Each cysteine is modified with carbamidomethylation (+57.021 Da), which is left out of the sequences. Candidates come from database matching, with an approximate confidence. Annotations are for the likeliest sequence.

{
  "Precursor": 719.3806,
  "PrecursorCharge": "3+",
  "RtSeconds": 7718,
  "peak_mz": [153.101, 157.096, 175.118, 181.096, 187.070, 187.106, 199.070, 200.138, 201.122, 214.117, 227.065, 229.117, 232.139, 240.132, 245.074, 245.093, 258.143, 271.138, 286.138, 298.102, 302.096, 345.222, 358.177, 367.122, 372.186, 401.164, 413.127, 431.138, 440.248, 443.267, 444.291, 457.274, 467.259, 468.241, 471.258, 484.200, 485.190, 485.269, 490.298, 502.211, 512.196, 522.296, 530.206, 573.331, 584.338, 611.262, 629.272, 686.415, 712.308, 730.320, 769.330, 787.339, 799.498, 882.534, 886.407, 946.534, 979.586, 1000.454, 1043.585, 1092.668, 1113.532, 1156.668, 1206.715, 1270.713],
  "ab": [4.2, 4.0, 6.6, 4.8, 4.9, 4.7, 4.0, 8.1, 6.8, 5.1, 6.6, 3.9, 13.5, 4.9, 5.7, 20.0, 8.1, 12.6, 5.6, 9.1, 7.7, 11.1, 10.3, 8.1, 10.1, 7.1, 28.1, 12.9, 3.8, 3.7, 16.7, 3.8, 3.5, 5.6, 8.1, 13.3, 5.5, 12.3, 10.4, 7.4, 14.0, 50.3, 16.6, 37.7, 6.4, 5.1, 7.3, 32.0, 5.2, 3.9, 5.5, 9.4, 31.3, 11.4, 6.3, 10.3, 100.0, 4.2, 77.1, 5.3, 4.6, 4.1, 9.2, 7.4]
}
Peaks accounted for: none
Candidates: unassigned
Observed mass: 2155.120 Da

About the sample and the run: Digestion enzyme: trypsin. These are HCD spectra acquired on Q Exactive Plus.